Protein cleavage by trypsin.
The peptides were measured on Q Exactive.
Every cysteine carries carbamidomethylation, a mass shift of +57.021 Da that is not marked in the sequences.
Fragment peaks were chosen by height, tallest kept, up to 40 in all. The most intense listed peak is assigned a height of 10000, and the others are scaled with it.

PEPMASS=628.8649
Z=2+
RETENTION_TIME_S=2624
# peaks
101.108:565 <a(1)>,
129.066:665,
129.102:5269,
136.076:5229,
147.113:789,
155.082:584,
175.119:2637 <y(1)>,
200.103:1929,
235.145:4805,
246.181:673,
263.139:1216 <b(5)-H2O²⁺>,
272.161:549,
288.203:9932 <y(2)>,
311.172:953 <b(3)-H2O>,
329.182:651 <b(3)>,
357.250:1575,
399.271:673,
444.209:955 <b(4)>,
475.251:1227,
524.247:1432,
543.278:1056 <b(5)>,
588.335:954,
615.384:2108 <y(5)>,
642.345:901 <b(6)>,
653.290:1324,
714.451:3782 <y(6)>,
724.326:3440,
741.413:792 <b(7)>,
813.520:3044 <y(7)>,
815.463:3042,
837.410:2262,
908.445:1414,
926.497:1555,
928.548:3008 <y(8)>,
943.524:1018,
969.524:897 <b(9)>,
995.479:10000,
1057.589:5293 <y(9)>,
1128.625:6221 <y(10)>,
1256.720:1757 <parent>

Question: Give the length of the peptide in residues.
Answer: Peptide length = 11 residues.

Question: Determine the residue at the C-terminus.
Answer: R (arginine).

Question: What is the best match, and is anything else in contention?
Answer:
1. KAEDVVVIDLR | 99%
Probable second peptide in the scan: YVSALAEAYDR [z=2] - 524.247 (y(4)) | 653.290 (y(5)) | 724.326 (y(6)) | 837.410 (y(7)) | 908.445 (y(8)) | 995.479 (y(9))